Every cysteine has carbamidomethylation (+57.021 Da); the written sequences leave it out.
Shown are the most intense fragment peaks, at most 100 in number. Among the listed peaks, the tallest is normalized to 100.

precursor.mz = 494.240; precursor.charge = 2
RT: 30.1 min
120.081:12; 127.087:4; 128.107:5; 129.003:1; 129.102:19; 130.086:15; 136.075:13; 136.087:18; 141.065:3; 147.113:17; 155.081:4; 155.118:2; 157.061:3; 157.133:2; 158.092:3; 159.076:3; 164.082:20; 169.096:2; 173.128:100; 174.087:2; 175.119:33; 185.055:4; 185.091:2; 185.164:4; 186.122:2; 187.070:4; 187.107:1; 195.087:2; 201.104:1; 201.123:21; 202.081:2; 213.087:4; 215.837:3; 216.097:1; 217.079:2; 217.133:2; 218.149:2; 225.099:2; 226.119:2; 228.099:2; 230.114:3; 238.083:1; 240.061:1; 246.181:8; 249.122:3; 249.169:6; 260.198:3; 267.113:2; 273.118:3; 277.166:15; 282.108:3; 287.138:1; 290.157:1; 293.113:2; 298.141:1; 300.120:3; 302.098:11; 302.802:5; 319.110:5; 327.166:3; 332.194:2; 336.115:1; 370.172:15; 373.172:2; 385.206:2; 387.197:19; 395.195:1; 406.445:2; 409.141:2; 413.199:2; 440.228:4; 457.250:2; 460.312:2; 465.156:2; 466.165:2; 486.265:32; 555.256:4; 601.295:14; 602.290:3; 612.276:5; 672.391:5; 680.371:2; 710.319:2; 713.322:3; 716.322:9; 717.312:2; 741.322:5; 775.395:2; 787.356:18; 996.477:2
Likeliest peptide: SLADDVPDR [0.99]
Calculated monoisotopic mass: 986.4669 Da
Explained intensity: 47%
Bonds covered: 5 of 8
Protein: Probable amidohydrolase (PMI1259, B4F2U7)
Residues: 99-107
Order not shown by the fragments: S1-L2, P7-D8
Peak labels:
ion	m/z
y1-NH3	158.092
int AD-CO	159.076
a2	173.128
y1	175.119
int PD-CO	185.091
int AD	187.070
b2	201.123
int PD	213.087
y2-NH3	273.118
int ADD	302.098
y3-NH3	370.172
y3	387.197
y4	486.265
y6	716.322
y7	787.356

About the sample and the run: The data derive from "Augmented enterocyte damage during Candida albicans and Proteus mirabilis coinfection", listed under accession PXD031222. The study's record names Candida albicans and Proteus mirabilis HI4320. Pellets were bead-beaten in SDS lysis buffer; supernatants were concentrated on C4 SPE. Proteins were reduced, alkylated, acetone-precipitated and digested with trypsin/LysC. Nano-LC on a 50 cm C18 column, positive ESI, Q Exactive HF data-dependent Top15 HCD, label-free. Sample details: strain: HI4320; medium: KBM cell culture medium; treatment: none (unconditioned medium); time: 5 h. Protease for the digest: trypsin. Instrument of acquisition: Q Exactive HF.